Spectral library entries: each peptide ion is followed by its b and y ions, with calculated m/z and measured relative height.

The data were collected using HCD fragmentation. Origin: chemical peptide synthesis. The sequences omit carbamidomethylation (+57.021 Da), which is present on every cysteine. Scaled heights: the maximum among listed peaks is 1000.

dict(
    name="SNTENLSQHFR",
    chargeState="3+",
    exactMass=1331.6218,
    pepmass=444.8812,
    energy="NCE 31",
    masses=[175.119, 202.082, 303.130, 322.187, 337.672, 394.214, 451.236, 459.246, 506.228, 515.757, 546.215, 566.281, 579.762, 587.305, 674.337, 787.421, 901.464],
    heights=[1000, 500, 84, 363, 257, 220, 327, 448, 41, 214, 32, 440, 36, 638, 535, 108, 186],
    ion=["y1", "b2", "b3", "y2", "y5^2", "y6^2", "y7^2", "y3", "b9^2", "y8^2", "b5", "y9^2", "b10^2", "y4", "y5", "y6", "y7"]
)

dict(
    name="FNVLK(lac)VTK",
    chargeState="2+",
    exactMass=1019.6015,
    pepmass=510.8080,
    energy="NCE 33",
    masses=[147.113, 248.160, 262.119, 330.718, 347.229, 361.187, 474.271, 547.345, 660.429, 674.387, 759.497, 773.456, 873.540],
    heights=[142, 306, 1000, 19, 296, 127, 27, 705, 817, 14, 748, 45, 415],
    ion=["y1", "y2", "b2", "y5^2", "y3", "b3", "b4", "y4", "y5", "b5", "y6", "b6", "y7"]
)

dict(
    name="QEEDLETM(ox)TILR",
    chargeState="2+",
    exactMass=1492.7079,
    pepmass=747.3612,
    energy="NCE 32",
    masses=[175.119, 258.108, 288.203, 401.287, 502.335, 554.289, 615.262, 649.370, 683.332, 750.418, 879.460, 992.544, 1107.571, 1236.614, 1365.657],
    heights=[1000, 224, 200, 27, 72, 6, 23, 69, 12, 152, 366, 151, 143, 117, 7],
    ion=["y1", "b2", "y2", "y3", "y4", "y9^2", "b5", "y5", "y11^2", "y6", "y7", "y8", "y9", "y10", "y11"]
)

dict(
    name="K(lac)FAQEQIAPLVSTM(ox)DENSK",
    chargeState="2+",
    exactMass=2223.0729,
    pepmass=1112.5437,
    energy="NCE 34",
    masses=[147.113, 348.188, 348.192, 419.229, 477.230, 804.389, 927.372, 1236.578, 1307.615],
    heights=[188, 557, 557, 677, 149, 202, 283, 1000, 511],
    ion=["y1", "y3", "b2", "b3", "y4", "b6", "y8", "y11", "y12"]
)

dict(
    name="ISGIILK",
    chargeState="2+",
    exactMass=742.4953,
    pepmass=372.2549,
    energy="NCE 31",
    masses=[147.113, 201.123, 258.145, 260.197, 371.229, 484.313, 486.365, 597.397],
    heights=[1000, 47, 704, 420, 436, 151, 711, 30],
    ion=["y1", "b2", "b3", "y2", "b4", "b5", "y4", "b6"]
)

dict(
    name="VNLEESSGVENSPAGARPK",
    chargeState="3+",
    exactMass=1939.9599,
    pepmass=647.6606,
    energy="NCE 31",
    masses=[147.113, 214.119, 244.166, 264.666, 327.203, 348.711, 392.227, 400.267, 449.249, 456.245, 471.304, 513.770, 528.325, 563.304, 585.288, 591.815, 599.362, 635.331, 678.847, 696.415, 743.368, 759.352, 783.447, 807.890, 816.373, 864.432, 897.490, 897.935, 915.442, 921.453, 1026.533, 1125.601, 1158.527, 1182.623, 1245.559, 1269.655, 1356.687, 1485.729, 1614.772],
    heights=[51, 1000, 121, 5, 175, 290, 30, 61, 25, 34, 37, 32, 150, 64, 34, 88, 105, 139, 188, 635, 273, 4, 163, 362, 29, 284, 178, 2, 6, 114, 229, 43, 5, 89, 1, 38, 19, 26, 6],
    ion=["y1", "b2", "y2", "y5^2", "b3", "y7^2", "y8^2", "y3", "y9^2", "b4", "y4", "y10^2", "y5", "y11^2", "b5", "y12^2", "y6", "y13^2", "y14^2", "y7", "y15^2", "b7", "y8", "y16^2", "b8", "y17^2", "y9", "b18^2", "b9", "y18^2", "y10", "y11", "b11", "y12", "b12", "y13", "y14", "y15", "y16"]
)

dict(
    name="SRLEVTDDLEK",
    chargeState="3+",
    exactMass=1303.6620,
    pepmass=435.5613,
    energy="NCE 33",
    masses=[147.113, 243.637, 244.140, 276.155, 343.695, 357.224, 389.239, 486.267, 504.266, 585.336, 619.293, 686.383, 720.341, 819.409, 916.437],
    heights=[191, 36, 152, 126, 52, 170, 123, 1000, 152, 249, 313, 16, 289, 29, 20],
    ion=["y1", "b4^2", "b2", "y2", "b6^2", "b3", "y3", "b4", "y4", "b5", "y5", "b6", "y6", "y7", "b8"]
)

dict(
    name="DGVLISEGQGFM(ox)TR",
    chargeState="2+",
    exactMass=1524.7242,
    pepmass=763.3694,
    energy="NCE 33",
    masses=[173.056, 175.119, 272.124, 276.167, 385.208, 627.292, 812.372, 941.415, 1028.447, 1141.531, 1254.615, 1353.683],
    heights=[51, 669, 1000, 61, 392, 171, 267, 141, 888, 250, 76, 80],
    ion=["b2", "y1", "b3", "y2", "b4", "y5", "y7", "y8", "y9", "y10", "y11", "y12"]
)

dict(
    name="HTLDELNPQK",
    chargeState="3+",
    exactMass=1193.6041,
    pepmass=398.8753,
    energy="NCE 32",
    masses=[147.113, 186.616, 239.114, 275.171, 352.198, 372.224, 422.214, 460.727, 467.225, 486.267, 596.267, 599.351, 709.352, 728.394, 823.394],
    heights=[450, 279, 344, 97, 186, 1000, 34, 77, 555, 924, 984, 43, 327, 25, 28],
    ion=["y1", "y3^2", "b2", "y2", "b3", "y3", "y7^2", "b8^2", "b4", "y4", "b5", "y5", "b6", "y6", "b7"]
)

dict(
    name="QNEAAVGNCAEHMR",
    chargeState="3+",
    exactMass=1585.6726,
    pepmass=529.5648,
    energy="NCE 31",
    masses=[175.119, 222.113, 243.109, 286.634, 306.159, 322.153, 372.151, 402.168, 443.188, 443.218, 459.189, 487.700, 514.226, 537.234, 572.261, 572.753, 608.271, 643.298, 672.793, 784.358, 803.329, 917.372, 974.393, 1073.462, 1215.536],
    heights=[1000, 109, 201, 13, 193, 60, 80, 317, 44, 438, 332, 648, 68, 436, 443, 269, 159, 414, 99, 33, 384, 114, 640, 88, 15],
    ion=["y1", "y3^2", "b2", "y4^2", "y2", "y5^2", "b3", "y6^2", "b4", "y3", "y7^2", "y8^2", "b5", "y9^2", "y4", "y10^2", "y11^2", "y5", "y12^2", "b8", "y6", "y7", "y8", "y9", "y11"]
)

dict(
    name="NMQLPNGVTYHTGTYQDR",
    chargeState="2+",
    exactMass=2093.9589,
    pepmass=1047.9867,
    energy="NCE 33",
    masses=[175.119, 246.091, 374.149, 487.233, 739.337, 804.874, 840.385, 977.444, 1140.507, 1241.555, 1397.644, 1608.740],
    heights=[216, 222, 1000, 106, 189, 259, 205, 98, 144, 307, 121, 883],
    ion=["y1", "b2", "b3", "b4", "y6", "y14^2", "y7", "y8", "y9", "y10", "y12", "y14"]
)